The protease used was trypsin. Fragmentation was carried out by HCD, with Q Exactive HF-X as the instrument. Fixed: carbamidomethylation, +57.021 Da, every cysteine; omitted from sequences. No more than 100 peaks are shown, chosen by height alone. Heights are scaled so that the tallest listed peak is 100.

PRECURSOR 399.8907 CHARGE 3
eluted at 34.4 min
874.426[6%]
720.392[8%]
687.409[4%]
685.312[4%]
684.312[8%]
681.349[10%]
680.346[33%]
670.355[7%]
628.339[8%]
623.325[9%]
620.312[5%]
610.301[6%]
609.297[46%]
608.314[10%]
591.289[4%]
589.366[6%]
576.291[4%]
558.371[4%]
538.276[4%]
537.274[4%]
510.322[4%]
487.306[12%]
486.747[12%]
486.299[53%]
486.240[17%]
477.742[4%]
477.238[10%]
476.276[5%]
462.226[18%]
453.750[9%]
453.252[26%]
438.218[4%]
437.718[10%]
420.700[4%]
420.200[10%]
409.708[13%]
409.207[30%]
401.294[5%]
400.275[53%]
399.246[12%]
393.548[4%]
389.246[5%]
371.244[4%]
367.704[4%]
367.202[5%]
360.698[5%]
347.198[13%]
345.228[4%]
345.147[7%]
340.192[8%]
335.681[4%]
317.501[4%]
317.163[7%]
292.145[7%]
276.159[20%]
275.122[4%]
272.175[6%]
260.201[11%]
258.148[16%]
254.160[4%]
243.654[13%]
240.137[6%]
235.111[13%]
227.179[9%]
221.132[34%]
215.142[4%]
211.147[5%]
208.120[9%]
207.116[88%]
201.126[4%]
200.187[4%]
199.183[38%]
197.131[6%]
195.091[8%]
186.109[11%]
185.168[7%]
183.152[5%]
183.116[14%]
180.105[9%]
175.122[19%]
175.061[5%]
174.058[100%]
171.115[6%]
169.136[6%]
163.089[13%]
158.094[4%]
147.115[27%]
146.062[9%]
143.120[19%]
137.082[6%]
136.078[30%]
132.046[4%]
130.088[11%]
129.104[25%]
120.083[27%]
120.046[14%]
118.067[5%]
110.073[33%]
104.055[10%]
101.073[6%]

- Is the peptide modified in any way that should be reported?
  No modifications to list.

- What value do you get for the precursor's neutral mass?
  The neutral mass is 1196.650 Da, from (m/z − 1.00728) × 3.

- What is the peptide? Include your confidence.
  ILPGHGGLYDR (firm)

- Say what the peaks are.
  110.073 imm. H | 136.078 imm. Y | 137.082 imm. Y isotope | 158.094 y_1-NH3 | 175.122 y_1 | 199.183 a_2 | 200.187 a_2 isotope | 227.179 b_2 | 292.145 int. PGH | 409.207 y_7++ | 409.708 y_7++ isotope | 437.718 y_8++ | 438.218 y_8++ isotope | 477.238 y_9-H2O++ | 477.742 y_9-H2O++ isotope | 623.325 y_5 | 680.346 y_6 | 681.349 y_6 isotope | 874.426 y_8

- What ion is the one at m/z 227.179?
  For m/z 227.179, the assignment is b_2: the first 2 residues (IL), charge 1+.